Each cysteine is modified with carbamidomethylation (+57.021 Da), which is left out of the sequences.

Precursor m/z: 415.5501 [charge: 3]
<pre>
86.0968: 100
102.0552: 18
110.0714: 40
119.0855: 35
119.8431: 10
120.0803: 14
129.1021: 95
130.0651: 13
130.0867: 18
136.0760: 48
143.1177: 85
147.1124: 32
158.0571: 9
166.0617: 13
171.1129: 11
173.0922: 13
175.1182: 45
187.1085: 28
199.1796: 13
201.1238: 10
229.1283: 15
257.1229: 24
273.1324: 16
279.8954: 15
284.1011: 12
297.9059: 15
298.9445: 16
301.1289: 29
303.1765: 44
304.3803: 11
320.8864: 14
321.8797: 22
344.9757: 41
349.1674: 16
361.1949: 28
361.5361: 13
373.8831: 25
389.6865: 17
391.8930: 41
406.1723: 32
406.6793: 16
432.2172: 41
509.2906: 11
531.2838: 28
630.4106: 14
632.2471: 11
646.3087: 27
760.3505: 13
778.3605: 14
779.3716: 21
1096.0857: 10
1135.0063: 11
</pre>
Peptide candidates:
1) YHGLKDVEQR (confidence 0.99)
Modifications: none | Molecular formula: C54H85N17O17 | Calculated monoisotopic mass: 1243.6309 Da | Error: -2.0 ppm | Matched intensity: 36% | Backbone bonds with an ion: 7 of 9 | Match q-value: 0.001 | Protein match: Lysine--tRNA ligase (lysS, A0ABN3ZEX4) | Measured neutral mass: 1243.628 Da | Order not shown by the fragments: G3-K5
Identified fragments: 175.12 [y1]; 303.18 [y2]; 432.22 [y3]; 531.28 [y4]; 646.31 [y5]; 361.19 [y9+++]; 301.13 [b2]; 349.17 [b6-NH3++]; 273.13 [a2]; 86.10 [immonium L/I]; 102.06 [immonium E]; 110.07 [immonium H]; 136.08 [immonium Y]

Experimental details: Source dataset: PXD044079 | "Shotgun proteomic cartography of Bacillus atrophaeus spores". Origin (species): Bacillus atrophaeus ATCC 9372. Spore proteins briefly migrated on SDS-PAGE, excised as a single band, trypsin digested, and analysed by LC-MS/MS on a Q Exactive HF. Recorded for this sample: strain: ATCC 9372; material: spores; extract: SDS-PAGE single band, trypsin digest. The protease here was trypsin. Measured on Q Exactive HF.